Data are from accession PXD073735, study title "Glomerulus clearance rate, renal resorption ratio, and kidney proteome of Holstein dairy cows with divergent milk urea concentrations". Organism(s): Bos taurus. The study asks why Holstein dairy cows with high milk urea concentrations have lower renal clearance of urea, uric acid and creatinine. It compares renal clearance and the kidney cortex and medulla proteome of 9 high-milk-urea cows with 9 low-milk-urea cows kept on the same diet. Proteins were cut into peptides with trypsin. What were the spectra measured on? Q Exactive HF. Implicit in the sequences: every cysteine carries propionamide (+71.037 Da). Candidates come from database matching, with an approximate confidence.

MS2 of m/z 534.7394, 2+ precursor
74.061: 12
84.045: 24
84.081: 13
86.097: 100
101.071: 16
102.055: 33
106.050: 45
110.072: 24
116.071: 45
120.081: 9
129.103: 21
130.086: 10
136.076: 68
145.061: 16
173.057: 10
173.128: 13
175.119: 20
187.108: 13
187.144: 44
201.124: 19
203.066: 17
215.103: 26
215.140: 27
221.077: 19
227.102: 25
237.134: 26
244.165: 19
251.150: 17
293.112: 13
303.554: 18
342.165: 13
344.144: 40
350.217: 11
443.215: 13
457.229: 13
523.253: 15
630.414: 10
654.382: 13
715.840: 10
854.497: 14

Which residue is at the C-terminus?
S, serine.

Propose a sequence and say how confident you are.
VDEVLYEDS
Match confidence: confident

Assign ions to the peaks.
- 84.045: imm(E-H2O)
- 86.097: imm(L/I)
- 102.055: imm(E)
- 106.050: y1
- 136.076: imm(Y)
- 187.108: a2
- 203.066: y2-H2O
- 215.103: b2
- 221.077: y2
- 344.144: b3
- 443.215: b4
- 457.229: internal DEVL